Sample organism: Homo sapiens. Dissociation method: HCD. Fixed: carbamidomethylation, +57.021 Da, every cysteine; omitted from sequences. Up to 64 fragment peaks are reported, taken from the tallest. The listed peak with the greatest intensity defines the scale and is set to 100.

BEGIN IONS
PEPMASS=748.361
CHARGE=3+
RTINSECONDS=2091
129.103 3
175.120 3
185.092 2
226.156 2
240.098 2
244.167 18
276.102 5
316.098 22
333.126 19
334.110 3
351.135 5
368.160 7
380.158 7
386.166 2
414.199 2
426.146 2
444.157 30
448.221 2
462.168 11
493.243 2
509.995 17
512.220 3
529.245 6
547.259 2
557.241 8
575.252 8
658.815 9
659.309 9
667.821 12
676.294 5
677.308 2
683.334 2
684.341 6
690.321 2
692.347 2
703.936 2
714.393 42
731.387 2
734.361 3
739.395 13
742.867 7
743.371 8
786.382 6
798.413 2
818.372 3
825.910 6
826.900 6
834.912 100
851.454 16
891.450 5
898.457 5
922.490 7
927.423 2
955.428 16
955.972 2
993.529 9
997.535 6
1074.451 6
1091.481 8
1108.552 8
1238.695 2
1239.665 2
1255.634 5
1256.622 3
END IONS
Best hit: EGM(ox)QIPSTQFDAAHPTNVQR (99%)
Formula: C94H147N29O33S | Calculated mass: 2242.0437 Da | Bonds covered: 13 of 19 | Protein: Catenin beta-1 (CTNNB1, P35222) | Residues: 105-124 | Taxon: Homo sapiens | Neutral mass: 2242.061 Da
Identified fragments:
ion	m/z
y1	175.120
PS internal	185.092
M(ox)Q internal	276.102
b3-H2O	316.098
GM(ox)Q internal	333.126
b3	334.110
PSTQ internal	414.199
b4-H2O	444.157
b4	462.168
a5	547.259
b5-H2O	557.241
b5	575.252
PSTQFD internal	676.294
y12-H2O++	683.334
y12++	692.347
y6	714.393
y13-NH3++	734.361
y13++	742.867
y13++ 13C	743.371
y14++	786.382
y15-H2O++	825.910
y15++	834.912
y7	851.454
y16++	891.450
y8	922.490
y9	993.529
y10	1108.552
y11	1255.634